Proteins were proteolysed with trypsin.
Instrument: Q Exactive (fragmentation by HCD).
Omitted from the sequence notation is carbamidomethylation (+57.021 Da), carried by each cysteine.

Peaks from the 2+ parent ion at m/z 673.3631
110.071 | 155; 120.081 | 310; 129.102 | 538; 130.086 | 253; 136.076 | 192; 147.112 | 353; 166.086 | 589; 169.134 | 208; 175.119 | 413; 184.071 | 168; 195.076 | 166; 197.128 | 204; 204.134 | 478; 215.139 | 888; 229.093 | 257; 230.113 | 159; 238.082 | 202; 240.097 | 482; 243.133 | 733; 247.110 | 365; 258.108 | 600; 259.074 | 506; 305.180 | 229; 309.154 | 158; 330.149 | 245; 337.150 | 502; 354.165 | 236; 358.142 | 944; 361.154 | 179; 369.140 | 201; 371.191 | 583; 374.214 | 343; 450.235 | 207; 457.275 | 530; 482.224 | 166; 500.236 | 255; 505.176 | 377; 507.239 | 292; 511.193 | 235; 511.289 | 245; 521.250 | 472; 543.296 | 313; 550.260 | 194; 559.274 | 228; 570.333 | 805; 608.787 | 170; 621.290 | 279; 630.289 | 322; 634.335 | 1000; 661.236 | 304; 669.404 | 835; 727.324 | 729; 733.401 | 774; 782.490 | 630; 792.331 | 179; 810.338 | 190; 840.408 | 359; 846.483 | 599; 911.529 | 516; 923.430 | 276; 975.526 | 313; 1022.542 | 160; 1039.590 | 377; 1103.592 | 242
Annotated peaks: 175.119 (y1), 374.214 (y3), 521.250 (y4), 634.335 (y5), 733.401 (y6), 846.483 (y7), 975.526 (y8), 1103.592 (y9), 243.133 (b2), 371.191 (b3), 500.236 (b4), 570.333 (y5-CH4SO), 309.154 (y5-NH3(2+)), 669.404 (y6-CH4SO), 782.490 (y7-CH4SO), 911.529 (y8-CH4SO), 1039.590 (y9-CH4SO), 543.296 (y9-H2O(2+)), 354.165 (b3-NH3), 482.224 (b4-H2O), 215.139 (a2)
ID: LEQELVLM[+15.9949]AQR, 99%
Mods: oxidation on M8 | Monoisotopic mass: 1344.7071 Da | Mass error: +3.3 ppm | Matched intensity: 44% | Bond coverage: 8 of 10 | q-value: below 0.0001 | Neutral mass: 1344.712 Da